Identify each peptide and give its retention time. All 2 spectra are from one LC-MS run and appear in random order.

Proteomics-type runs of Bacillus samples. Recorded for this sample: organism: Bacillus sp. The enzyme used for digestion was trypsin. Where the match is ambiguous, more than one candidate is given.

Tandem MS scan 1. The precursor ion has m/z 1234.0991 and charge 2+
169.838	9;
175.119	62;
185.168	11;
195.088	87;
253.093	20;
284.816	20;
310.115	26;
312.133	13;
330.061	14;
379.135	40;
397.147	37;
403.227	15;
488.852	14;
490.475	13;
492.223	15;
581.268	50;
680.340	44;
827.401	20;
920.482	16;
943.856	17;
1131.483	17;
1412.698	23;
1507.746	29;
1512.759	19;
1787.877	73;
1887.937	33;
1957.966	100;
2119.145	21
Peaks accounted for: 175.119 (y1); 403.227 (y3); 920.482 (y8); 1412.698 (y12); 1787.877 (y15); 1957.966 (y17); 195.088 (b2); 310.115 (b3); 397.147 (b4); 581.268 (b6); 680.340 (b7); 827.401 (b8); 379.135 (b4-H2O); 492.223 (b5-H2O); 253.093 (internal HD)
Peptide call: GHDSIAVFEVNQYSGELAFVER
Certainty: 0.99
Also possible: -
RT (min): 64.7

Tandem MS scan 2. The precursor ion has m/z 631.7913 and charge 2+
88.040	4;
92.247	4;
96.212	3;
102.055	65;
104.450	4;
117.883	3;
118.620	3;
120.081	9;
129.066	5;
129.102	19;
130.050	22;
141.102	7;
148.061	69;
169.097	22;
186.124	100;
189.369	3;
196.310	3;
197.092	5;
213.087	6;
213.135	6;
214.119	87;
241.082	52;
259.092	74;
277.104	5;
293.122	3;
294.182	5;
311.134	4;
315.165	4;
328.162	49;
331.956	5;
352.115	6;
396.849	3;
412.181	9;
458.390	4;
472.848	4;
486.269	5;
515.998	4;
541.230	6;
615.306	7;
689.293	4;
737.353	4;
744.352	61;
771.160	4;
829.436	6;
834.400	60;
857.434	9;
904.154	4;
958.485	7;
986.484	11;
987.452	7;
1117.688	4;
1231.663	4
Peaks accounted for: 148.061 (y1); 277.104 (y2); 486.269 (b4); 615.306 (b5); 744.352 (b6); 857.434 (b7); 986.484 (b8); 130.050 (y1-H2O); 259.092 (y2-H2O); 958.485 (a8); 102.055 (E immonium)
Peptide call: SRIEEELEEE
Certainty: 0.99
Also possible: -
RT (min): 40.7